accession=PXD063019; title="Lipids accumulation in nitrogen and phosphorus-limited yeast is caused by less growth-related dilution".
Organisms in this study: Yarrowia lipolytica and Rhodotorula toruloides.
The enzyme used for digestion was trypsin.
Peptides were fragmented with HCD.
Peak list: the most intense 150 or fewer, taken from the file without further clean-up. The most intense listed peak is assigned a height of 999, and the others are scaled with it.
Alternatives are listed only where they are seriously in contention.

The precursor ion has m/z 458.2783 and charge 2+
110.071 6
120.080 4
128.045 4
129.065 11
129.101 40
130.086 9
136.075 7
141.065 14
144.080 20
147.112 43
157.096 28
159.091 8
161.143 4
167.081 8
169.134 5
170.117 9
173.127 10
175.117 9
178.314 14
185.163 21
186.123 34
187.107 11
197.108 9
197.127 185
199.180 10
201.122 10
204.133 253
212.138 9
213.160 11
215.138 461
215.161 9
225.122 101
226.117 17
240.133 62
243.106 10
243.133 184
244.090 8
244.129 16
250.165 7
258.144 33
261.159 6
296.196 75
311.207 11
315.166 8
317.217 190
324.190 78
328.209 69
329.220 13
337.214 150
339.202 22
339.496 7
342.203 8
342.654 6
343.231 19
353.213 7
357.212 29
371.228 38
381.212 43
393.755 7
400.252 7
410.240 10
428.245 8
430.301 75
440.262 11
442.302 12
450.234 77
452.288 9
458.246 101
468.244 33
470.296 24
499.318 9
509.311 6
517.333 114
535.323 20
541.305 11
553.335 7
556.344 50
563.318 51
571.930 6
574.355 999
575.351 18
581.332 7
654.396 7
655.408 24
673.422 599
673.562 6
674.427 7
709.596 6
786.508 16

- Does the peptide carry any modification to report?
  None.

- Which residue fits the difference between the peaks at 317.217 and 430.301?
  Gap of 113.084 observed, consistent with residue mass 113.084 for leucine or isoleucine (L/I).

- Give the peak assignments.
  y1 (147.112) | y2 (204.133) | y3 (317.217) | y4 (430.301) | y5 (517.333) | y6 (574.355) | y7 (673.422) | y7 2+ (337.214) | y8 (786.508) | y8 2+ (393.755) | b2 (243.133) | b3 (342.203) | y1-H2O (129.101) | y1-NH3 (130.086) | y2-H2O (186.123) | y2-NH3 (187.107) | y5-H2O (499.318) | y5-H2O 2+ (250.165) | y6-H2O (556.344) | y7-H2O (655.408) | y7-H2O 2+ (328.209) | b2-H2O (225.122) | b3-H2O (324.190) | b4-H2O (381.212) | b5-H2O (468.244) | b6-H2O (581.332) | a2 (215.138) | int. VG (157.096) | int. SI-CO (173.127) | int. LV-CO (185.163) | int. SI (201.122) | int. LV (213.160) | int. VGS-H2O (226.117) | int. GSI-H2O (240.133) | int. VGS (244.129) | int. GSI (258.144) | int. LVGS (357.212) | int. GSII (371.228) | y7 iso1 (674.427)

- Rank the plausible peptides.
    ELVGSIIGK 99%